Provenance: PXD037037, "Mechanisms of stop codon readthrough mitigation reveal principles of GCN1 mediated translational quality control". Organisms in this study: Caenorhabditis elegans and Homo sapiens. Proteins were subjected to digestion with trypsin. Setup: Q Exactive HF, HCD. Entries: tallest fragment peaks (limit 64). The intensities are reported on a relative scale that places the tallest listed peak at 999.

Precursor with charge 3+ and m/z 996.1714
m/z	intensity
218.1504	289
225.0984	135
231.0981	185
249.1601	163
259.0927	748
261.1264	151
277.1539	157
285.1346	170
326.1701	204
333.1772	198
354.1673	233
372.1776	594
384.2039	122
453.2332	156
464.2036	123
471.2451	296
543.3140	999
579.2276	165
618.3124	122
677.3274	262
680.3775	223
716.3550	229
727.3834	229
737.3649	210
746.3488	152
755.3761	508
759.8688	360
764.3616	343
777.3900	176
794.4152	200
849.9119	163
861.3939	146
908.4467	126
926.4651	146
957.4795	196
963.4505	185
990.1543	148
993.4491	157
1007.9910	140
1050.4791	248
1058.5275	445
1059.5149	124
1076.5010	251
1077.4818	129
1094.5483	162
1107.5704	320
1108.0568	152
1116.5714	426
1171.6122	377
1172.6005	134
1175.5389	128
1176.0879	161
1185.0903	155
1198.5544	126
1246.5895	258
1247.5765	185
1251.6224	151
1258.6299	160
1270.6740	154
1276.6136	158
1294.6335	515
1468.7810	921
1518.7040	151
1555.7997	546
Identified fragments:
218.1504: y2
333.1772: y3
543.3140: y5
680.3775: y6
794.4152: y7
957.4795: y8
1058.5275: y9
1171.6122: y10
1270.6740: y11
1468.7810: y13
1555.7997: y14
1116.5714: y20++
1185.0903: y21++
1258.6299: y22++
259.0927: b2
372.1776: b3
471.2451: b4
618.3124: b5
755.3761: b6
1094.5483: b9
1294.6335: b11
716.3550: b12++
759.8688: b13++
908.4467: b16++
777.3900: y7-NH3
1107.5704: y20-H2O++
1108.0568: y20-NH3++
1176.0879: y21-H2O++
354.1673: b3-H2O
453.2332: b4-H2O
737.3649: b6-H2O
963.4505: b8-H2O
1276.6136: b11-H2O
849.9119: b15-H2O++
231.0981: a2
990.1543: precursor-H2O+++
225.0984: internal HS
285.1346: internal FH
326.1701: internal PID
384.2039: internal VFH
677.3274: internal PEIAEH
Candidate peptides:
1. EEIVFHPEIAEHSPTVLTYNHPIDAK (prob. 99%)
Modifications: none; Mass error: +1.7 ppm; Protein: Calponin-homology (CH) domain-containing protein (fln-1, U4PBJ9); Location: 1231-1256; Species: Caenorhabditis elegans; Observed mass: 2985.492 Da